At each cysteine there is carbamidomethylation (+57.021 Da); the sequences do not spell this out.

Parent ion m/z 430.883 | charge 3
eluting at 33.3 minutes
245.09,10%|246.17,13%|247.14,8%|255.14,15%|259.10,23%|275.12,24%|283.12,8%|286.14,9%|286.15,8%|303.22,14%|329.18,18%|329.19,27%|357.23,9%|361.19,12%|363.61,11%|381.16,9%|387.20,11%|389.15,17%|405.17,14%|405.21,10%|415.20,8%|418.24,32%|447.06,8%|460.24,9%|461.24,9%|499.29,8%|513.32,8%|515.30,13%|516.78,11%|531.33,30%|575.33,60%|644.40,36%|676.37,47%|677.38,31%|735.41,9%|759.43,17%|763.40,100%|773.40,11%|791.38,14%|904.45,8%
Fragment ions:
303.22	y2+
418.24	y3+
531.33	y4+
644.40	y5+
759.43	y6+
460.24	y7++
516.78	y8++
259.10	b2+
513.32	y4-H2O+
389.15	LCD internal
Possible identities:
* EELCDILDRK: 99%
Modifications: only the fixed ones | Elemental formula: C53H91N15O20S | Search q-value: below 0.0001 | Source protein: GTPase Era (era, B8H630) | Organism: Caulobacter vibrioides | Precursor neutral mass: 1289.627 Da | Order taken from the database: R9-K10

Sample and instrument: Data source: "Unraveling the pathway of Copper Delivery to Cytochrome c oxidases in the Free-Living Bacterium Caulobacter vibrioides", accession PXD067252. Material from Caulobacter vibrioides NA1000 was analysed. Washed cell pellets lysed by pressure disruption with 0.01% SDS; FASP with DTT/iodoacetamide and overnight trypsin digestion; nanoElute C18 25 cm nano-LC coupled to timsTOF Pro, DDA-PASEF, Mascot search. Sample conditions: strain: NA1000; material: whole cells. enzyme=trypsin. Source instrument: timsTOF Pro.